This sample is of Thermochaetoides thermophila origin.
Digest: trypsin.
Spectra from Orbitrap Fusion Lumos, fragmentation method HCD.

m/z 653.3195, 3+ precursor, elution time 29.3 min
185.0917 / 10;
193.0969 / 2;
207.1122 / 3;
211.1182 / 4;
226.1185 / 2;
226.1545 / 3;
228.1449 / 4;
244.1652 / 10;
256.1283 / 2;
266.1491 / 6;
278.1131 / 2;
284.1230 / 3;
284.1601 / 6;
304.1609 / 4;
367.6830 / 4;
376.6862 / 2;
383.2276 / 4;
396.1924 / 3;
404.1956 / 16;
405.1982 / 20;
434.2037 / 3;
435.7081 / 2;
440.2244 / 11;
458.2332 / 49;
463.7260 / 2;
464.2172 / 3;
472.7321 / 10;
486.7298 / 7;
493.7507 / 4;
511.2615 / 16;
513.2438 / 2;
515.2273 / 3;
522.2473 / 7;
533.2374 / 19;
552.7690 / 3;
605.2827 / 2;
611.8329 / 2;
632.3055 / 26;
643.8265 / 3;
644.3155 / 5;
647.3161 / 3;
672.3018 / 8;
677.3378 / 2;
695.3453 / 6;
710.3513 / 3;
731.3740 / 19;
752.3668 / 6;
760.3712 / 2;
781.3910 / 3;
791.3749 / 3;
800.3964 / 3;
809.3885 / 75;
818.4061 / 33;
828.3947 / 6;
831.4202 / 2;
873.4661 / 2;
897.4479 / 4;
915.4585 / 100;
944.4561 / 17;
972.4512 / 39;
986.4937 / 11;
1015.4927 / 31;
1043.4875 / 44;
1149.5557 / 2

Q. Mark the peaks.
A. 244.1652 y2 +PK | 404.1956 y3 +C[Carbamidomethyl] | 533.2374 y4 +E | 632.3055 y5 +V | 731.3740 y6 +V | 818.4061 y7 +S | 915.4585 y8 +P | 458.2332 y8++ | 986.4937 y9 +A | 493.7507 y9++ | 1149.5557 y10 +Y | 228.1449 b2 +AR | 440.2244 b4 +PD | 511.2615 b5 +A | 695.3453 b7 +PS | 752.3668 b8 +G | 376.6862 b8++ | 809.3885 b9 +G | 405.1982 b9++ | 972.4512 b10 +Y | 486.7298 b10++ | 1043.4875 b11 +A | 522.2473 b11++ | 226.1545 y2-H2O | 515.2273 y4-H2O | 800.3964 y7-H2O | 897.4479 y8-H2O | 211.1182 b2-NH3 | 677.3378 b7-H2O | 367.6830 b8-H2O++ | 791.3749 b9-H2O | 396.1924 b9-H2O++ | 513.2438 b11-H2O++ | 605.2827 b13-H2O++ | 781.3910 a9 | 944.4561 a10 | 1015.4927 a11 | 647.3161 precursor-H2O+++ | 185.0917 int. PS | 256.1283 int. APS | 266.1491 int. PSV-H2O | 278.1131 int. GGY | 284.1230 int. PDA | 284.1601 int. PSV | 383.2276 int. PSVV | 672.3018 int. PSVVEC[Carbamidomethyl]

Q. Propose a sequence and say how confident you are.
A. ARPDAPSGGYAPSVVEC[Carbamidomethyl]PK
Confidence in the match: 99%
Alternative assignments: none